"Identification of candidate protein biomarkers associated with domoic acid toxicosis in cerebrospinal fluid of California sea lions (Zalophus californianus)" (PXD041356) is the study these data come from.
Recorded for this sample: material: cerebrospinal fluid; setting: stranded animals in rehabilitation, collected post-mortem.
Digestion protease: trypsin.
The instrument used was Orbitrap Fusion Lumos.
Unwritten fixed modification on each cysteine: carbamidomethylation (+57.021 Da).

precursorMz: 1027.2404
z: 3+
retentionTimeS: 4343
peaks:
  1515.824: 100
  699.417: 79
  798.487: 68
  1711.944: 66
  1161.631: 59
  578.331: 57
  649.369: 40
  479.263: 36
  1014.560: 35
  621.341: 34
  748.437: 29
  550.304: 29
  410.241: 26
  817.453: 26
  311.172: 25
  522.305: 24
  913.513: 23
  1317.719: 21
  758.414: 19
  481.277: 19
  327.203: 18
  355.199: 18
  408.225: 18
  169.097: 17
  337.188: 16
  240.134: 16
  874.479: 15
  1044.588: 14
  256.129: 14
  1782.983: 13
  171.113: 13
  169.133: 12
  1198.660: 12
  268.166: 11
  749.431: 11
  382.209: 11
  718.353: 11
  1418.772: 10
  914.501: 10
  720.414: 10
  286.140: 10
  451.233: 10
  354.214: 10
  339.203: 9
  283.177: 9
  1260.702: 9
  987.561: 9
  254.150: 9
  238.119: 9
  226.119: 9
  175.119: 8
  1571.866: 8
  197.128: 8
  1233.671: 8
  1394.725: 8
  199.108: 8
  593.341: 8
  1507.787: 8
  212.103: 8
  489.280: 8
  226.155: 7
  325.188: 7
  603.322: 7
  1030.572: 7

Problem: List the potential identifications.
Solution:
#1 AVPAPAAAVPAAGPGVAPVPTGVFTDVPISNIR [confident]

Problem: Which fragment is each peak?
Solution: 169.097 is int PA, 169.133 is int VP-28, 171.113 is b2, 175.119 is y1, 197.128 is int VP, 199.108 is int PT, 212.103 is int GPG, 226.119 is int AGP, 238.119 is int PTG-18, 240.134 is int APA, 254.150 is int PGV, 256.129 is int PTG, 268.166 is b3, 311.172 is int APAA, 325.188 is int PGVA, 337.188 is int PAPA, 339.203 is b4, 355.199 is int VPTG, 408.225 is int PAPAA, 410.241 is int PAAAV, 451.233 is int PAAGPG, 479.263 is int PAPAAA, 489.280 is y4, 578.331 is b7, 649.369 is b8, 699.417 is y6, 748.437 is b9, 758.414 is y14^2+, 798.487 is y7, 913.513 is y8, 987.561 is b12, 1014.560 is y9, 1044.588 is b13, 1161.631 is y10, 1198.660 is b15, 1260.702 is y11, 1317.719 is y12, 1418.772 is y13, 1515.824 is y14, 1711.944 is y16, 1782.983 is y17

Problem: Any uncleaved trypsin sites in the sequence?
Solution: No site was missed.

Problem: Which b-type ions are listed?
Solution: b2, b3, b4, b7, b8, b9, b12, b13 and b15.

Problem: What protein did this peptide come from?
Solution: Acetyltransferase component of pyruvate dehydrogenase complex (DLAT, A0A6J2BUP4), residues 397 to 429.

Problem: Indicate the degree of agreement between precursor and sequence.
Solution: Theory gives m/z 1027.2361; the error is then +4.1 ppm.